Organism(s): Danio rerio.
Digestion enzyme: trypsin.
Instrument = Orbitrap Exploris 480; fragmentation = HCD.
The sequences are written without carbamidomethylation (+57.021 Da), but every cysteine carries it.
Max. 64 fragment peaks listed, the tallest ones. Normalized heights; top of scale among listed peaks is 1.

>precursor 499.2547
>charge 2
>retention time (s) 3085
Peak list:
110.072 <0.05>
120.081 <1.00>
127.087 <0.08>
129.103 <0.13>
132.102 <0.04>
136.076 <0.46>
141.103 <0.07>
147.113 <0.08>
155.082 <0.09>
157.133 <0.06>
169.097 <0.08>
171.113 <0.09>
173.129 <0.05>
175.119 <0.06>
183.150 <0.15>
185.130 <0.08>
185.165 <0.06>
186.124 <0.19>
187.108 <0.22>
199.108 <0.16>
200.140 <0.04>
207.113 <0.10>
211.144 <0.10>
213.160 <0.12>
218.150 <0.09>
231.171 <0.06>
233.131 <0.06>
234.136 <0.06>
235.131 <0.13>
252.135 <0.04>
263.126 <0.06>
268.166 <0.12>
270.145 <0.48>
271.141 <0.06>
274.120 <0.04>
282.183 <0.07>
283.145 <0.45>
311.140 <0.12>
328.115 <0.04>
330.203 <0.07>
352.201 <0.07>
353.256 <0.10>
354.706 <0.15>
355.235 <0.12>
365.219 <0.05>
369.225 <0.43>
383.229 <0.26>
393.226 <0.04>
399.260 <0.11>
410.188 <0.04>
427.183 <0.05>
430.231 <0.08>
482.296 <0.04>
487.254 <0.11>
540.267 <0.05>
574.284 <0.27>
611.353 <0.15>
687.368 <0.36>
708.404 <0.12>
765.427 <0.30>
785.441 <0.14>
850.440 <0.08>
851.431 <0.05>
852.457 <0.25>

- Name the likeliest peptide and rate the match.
  FYLSGPDAK
P(correct): 0.99

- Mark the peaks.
  120.081 = immonium F, 129.103 = y1-H2O+, 136.076 = immonium Y, 147.113 = y1+, 200.140 = y2-H2O+, 218.150 = y2+, 283.145 = a2+, 311.140 = b2+, 430.231 = y4+, 487.254 = y5+, 574.284 = y6+, 687.368 = y7+, 850.440 = y8+

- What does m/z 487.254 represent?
  The signal at m/z 487.254 corresponds to y5+, namely the last 5 residues (GPDAK), charge 1+.

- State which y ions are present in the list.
  y1, y2, y4, y5, y6, y7 and y8.

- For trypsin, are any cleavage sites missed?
  There are none.

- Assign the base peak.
  The m/z 120.081 peak is immonium F, meaning the immonium ion of phenylalanine.